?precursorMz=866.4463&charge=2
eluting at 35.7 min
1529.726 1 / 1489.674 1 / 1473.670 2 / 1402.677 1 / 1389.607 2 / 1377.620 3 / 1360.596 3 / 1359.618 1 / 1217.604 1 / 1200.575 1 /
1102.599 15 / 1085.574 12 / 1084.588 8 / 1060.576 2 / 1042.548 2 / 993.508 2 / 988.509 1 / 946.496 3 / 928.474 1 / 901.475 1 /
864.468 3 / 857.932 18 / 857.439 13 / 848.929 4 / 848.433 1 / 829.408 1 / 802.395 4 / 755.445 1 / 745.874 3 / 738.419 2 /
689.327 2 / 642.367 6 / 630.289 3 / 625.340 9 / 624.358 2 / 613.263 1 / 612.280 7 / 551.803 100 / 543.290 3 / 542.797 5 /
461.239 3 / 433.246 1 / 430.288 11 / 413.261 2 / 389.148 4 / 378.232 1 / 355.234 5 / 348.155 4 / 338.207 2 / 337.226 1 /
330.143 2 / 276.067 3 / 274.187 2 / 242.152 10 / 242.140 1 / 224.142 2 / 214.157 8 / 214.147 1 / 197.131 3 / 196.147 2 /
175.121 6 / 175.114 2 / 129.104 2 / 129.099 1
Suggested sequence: QLIC[Carbamidomethyl]DPSYIPDRVR
Match probability: 0.99
Molecular formula: C75H122N22O23S; Intensity explained: 82%; Protein: Rab GDP dissociation inhibitor alpha (GDI1, P31150); Position in protein: 279-292; Protein's organism: Homo sapiens; Observed mass: 1730.878 Da; Order not fixed by the main ion series: Q1-L2, C4-D5, P6-Y8, P10-D11
Marked peaks: 175.121 y1, 214.157 a2, 224.142 b2-18, 242.152 b2, 274.187 y2, 330.143 int. PSY-18, 337.226 b3-18, 338.207 b3-17, 348.155 int. PSY, 355.234 b3, 389.148 int. IC[Carbamidomethyl]D, 413.261 y3-17, 430.288 y3, 461.239 int. PSYI, 542.797 y9-18^2, 543.290 y9-17^2, 551.803 y9^2, 612.280 b5-18, 613.263 b5-17, 624.358 y5-18, 625.340 y5-17, 630.289 b5, 642.367 y5, 689.327 y11^2, 738.419 y6-17, 745.874 y12^2, 755.445 y6, 857.439 parent-18^2, 857.932 parent-17^2, 901.475 y7-17, 988.509 y8-17, 1084.588 y9-18, 1085.574 y9-17, 1102.599 y9

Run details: Organism: Homo sapiens. Experimental condition: clinical group: histologically normal; time: fetal; material: testis; extract: basic reversed-phase peptide fractionation; method: basic reversed-phase fractionation, LTQ Orbitrap Elite; fraction: 02. Peptides were produced with trypsin as the protease. Precursors were fragmented using HCD.